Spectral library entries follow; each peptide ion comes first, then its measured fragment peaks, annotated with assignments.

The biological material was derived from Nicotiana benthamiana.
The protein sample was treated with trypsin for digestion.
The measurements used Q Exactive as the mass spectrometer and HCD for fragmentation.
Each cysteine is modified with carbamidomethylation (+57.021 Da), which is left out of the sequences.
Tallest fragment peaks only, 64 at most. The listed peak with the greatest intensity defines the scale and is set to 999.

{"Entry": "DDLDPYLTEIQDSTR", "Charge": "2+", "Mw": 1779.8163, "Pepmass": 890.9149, "peaks": {"169.0953": 99, "175.1186": [324, "y(1)"], "185.1634": 170, "197.1263": [123, "internal LT-H2O"], "201.1225": [133, "internal DL-CO"], "203.0646": [167, "a(2)"], "210.0244": 96, "211.1417": 108, "213.1591": 107, "215.1386": [141, "internal LT"], "228.1319": 179, "229.1179": [157, "internal DL"], "231.0607": [331, "b(2)"], "233.1267": [422, "internal PY-CO"], "240.1329": 297, "242.1487": [105, "internal IQ"], "258.1430": 134, "261.1227": [346, "internal PY"], "262.1494": 226, "272.1591": 103, "319.1970": 126, "344.1432": [242, "b(3)"], "363.1970": [231, "y(3)"], "374.2055": [157, "internal PYL"], "376.1489": [159, "internal DPY"], "432.2809": 133, "478.2232": [117, "y(4)"], "547.3052": 153, "604.3011": [102, "y(10)-H2O²⁺"], "606.2821": [287, "y(5)"], "661.8278": [385, "y(11)²⁺"], "719.3629": [282, "y(6)"], "728.3464": 107, "777.3724": 285, "832.3759": [150, "b(7)"], "848.4109": [357, "y(7)"], "872.4320": 125, "873.4211": 152, "933.4169": [146, "b(8)"], "949.4550": [981, "y(8)"], "979.4562": 103, "987.5193": 137, "1002.5444": 105, "1005.4767": 133, "1021.5250": 112, "1056.4690": 116, "1060.0306": 104, "1062.5397": [543, "y(9)"], "1073.5973": 114, "1116.5546": 96, "1149.5405": 184, "1150.5603": 124, "1152.5594": 99, "1184.5951": 151, "1187.6122": 142, "1188.6376": 311, "1189.6172": 187, "1225.5875": [254, "y(10)"], "1255.5980": 96, "1287.7014": 137, "1322.6528": [999, "y(11)"], "1324.6454": 204, "1374.7172": 241, "1437.6697": [198, "y(12)"]}}
Chance of being right: 0.99

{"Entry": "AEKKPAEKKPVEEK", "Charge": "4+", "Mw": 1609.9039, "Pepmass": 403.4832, "peaks": {"150.0543": 71, "155.0815": 131, "173.0921": [323, "a(2)"], "175.1188": 144, "185.0557": 68, "197.1281": 82, "199.1805": 67, "201.0867": [157, "b(2)"], "204.1341": 279, "225.1228": 174, "240.1344": 273, "242.1497": 438, "257.1967": 135, "258.1450": [213, "y(2)-H2O"], "276.1546": [212, "y(2)"], "290.1463": 118, "298.1398": [105, "internal PAE"], "301.1292": 82, "301.1636": [164, "y(5)²⁺"], "308.8786": 72, "313.1437": 88, "317.2181": 103, "322.1465": 599, "337.1806": 67, "363.1909": 166, "371.6817": 78, "381.2205": 144, "384.8531": 108, "385.6636": 116, "387.1862": [137, "y(3)-H2O"], "393.5816": 93, "393.7387": 66, "394.7244": 102, "405.1995": [87, "y(3)"], "426.2368": [116, "internal KPAE"], "428.2508": [90, "y(11)³⁺"], "429.2596": [96, "y(7)²⁺"], "431.2044": 150, "446.2635": 100, "464.2348": 294, "470.9484": [137, "y(12)³⁺"], "504.2696": [82, "y(4)"], "506.2715": 210, "507.9559": 122, "518.2722": 84, "529.2997": [71, "y(9)²⁺"], "546.2368": 113, "554.3285": [166, "b(5)"], "563.3041": 999, "568.8040": 76, "575.3066": 116, "577.8244": [308, "y(10)²⁺"], "579.2801": 186, "601.3186": [385, "y(5)"], "641.8749": [98, "y(11)²⁺"], "642.3743": [120, "y(11)²⁺+i"], "643.2870": 355, "674.3332": 356, "675.3494": 149, "676.3896": 205, "690.3385": 113, "691.3605": 316, "729.4158": [72, "y(6)"], "879.4929": 66}}
Chance of being right: 0.99

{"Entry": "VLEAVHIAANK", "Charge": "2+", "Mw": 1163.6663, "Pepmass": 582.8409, "peaks": {"175.1189": 100, "185.0913": 49, "185.1645": [999, "a(2)"], "191.1172": 141, "213.0864": 53, "213.1592": [537, "b(2)"], "215.1381": [87, "internal LE-CO"], "219.1125": 86, "226.1182": 57, "226.1547": 46, "243.1322": [88, "internal LE"], "251.1497": [45, "internal HI"], "261.1555": [112, "y(2)"], "283.1440": 47, "300.1558": [46, "internal EAV"], "308.1700": [64, "internal AVH"], "314.1713": [81, "internal LEA"], "327.1900": [106, "y(6)²⁺"], "332.1928": [73, "y(3)"], "338.1815": 211, "342.2020": [145, "b(3)"], "376.7249": [45, "y(7)²⁺"], "403.2287": [270, "y(4)"], "412.2396": [95, "y(8)²⁺"], "413.2388": [198, "b(4)"], "421.2554": [51, "internal AVHI"], "430.2351": 121, "437.2139": [79, "internal EAVH"], "447.2271": 62, "464.7479": 50, "467.7584": [166, "y(9)-H2O²⁺"], "476.7634": [216, "y(9)²⁺"], "484.3231": 384, "492.2917": 81, "507.2678": 54, "516.3120": [200, "y(5)"], "519.7820": 111, "533.3053": [294, "y(10)²⁺"], "550.2985": 126, "560.3114": 48, "574.8226": 49, "575.3151": 109, "621.3307": 87, "649.3656": [112, "b(6)"], "653.3718": [413, "y(6)"], "661.3611": 102, "683.3336": 92, "692.3743": 68, "713.3961": 55, "752.4394": [201, "y(7)"], "762.4296": 120, "806.4342": 67, "807.4183": 50, "823.4772": [319, "y(8)"], "826.4753": 90, "833.4886": [76, "b(8)"], "859.4608": 180, "934.5046": [99, "y(9)-H2O"], "941.5042": 130, "946.4913": 102, "952.5193": [647, "y(9)"], "1018.5707": [47, "b(10)"], "1038.5562": 306, "1065.6058": [103, "y(10)"]}}
Chance of being right: 0.99